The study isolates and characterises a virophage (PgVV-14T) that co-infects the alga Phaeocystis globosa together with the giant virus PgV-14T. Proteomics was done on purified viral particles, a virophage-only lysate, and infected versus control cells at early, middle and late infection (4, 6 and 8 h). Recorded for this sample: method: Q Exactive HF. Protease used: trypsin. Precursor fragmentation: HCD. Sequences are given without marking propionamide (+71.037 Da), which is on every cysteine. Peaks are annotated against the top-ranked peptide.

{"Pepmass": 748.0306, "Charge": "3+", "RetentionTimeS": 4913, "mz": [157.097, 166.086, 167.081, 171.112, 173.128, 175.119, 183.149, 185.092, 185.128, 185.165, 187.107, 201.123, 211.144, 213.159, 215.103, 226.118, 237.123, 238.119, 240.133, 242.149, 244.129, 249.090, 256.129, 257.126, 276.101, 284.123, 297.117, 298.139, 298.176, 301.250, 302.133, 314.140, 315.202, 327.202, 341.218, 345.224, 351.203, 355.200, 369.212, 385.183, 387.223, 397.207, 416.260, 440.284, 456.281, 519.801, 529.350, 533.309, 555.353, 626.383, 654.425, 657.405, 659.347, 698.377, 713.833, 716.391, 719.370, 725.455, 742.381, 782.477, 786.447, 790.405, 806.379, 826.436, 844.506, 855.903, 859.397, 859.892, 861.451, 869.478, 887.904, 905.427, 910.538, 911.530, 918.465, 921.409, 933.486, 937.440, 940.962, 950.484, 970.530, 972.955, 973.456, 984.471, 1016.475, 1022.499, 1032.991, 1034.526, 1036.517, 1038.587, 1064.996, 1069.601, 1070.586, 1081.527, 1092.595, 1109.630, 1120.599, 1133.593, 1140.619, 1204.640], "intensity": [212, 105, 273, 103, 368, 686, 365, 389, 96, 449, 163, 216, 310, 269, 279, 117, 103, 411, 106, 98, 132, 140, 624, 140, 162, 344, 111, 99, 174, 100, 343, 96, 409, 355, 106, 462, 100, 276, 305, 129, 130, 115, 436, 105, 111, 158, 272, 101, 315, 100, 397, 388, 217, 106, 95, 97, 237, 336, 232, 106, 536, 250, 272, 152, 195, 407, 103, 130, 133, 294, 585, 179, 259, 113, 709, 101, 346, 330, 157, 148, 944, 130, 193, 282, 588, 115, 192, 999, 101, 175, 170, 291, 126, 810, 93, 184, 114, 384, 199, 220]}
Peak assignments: no ion series assigned
Match: no confident match
Measured neutral mass: 2241.070 Da